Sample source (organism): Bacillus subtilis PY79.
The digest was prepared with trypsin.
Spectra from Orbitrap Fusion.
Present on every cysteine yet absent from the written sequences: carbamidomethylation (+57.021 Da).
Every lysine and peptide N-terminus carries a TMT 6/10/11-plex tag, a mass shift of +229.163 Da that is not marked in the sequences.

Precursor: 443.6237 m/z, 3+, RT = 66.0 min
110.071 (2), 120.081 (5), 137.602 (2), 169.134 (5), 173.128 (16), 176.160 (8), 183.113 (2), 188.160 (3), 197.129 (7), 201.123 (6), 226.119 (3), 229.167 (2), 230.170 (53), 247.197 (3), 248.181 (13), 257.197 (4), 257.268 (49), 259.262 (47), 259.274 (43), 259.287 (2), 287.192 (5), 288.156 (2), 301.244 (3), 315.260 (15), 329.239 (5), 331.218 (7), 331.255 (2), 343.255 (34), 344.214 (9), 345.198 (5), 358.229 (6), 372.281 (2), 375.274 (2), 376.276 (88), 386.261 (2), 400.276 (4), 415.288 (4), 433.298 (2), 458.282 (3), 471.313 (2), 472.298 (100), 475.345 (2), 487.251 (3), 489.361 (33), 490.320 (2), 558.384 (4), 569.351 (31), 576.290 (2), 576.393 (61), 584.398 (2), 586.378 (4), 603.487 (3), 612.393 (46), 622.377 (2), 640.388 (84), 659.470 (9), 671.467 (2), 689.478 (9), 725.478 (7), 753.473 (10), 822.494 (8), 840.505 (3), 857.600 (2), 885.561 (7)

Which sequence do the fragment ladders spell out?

Precursor at m/z 443.6237 and 3+, hence neutral mass 1327.849 Da.

y ladder, starting at 19.018 for water plus a proton, read from the C-terminus:
y1 376.276: +357.258 = K(+229.16)
y2 489.361: +113.085 = L/I
y3 576.393: +87.032 = S
y4 689.478: +113.085 = L/I
The whole peptide (MH+) lies 639.38 above the last y ion, matching an unresolved gap

The b ladder begins at 1.007 (a proton) and is read from the N-terminus:
b1 343.255: +342.248 = L/I with the terminal +229.16
b2 472.298: +129.043 = E
b3 569.351: +97.053 = P
b4 640.388: +71.037 = A
b5 753.473: +113.085 = L/I
b6 840.505: +87.032 = S
Delta (MH+ - H2O - last b): 470.34 = maybe K(+229.16) + L/I; order not shown

Matched peptide: LEPALSLK. Calculated mass: 1327.848 Da. The ladders do not distinguish L from I.

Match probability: 99%
Fragment matches: 376.276 y1, 489.361 y2, 576.393 y3, 689.478 y4, 343.255 b1, 472.298 b2, 569.351 b3, 640.388 b4, 753.473 b5, 840.505 b6, 558.384 y3-18, 671.467 y4-18, 622.377 b4-18, 822.494 b6-18, 315.260 a1, 612.393 a4, 725.478 a5, 173.128 int(LS-28), 183.113 int(LS-18), 201.123 int(LS), 230.170 intact tag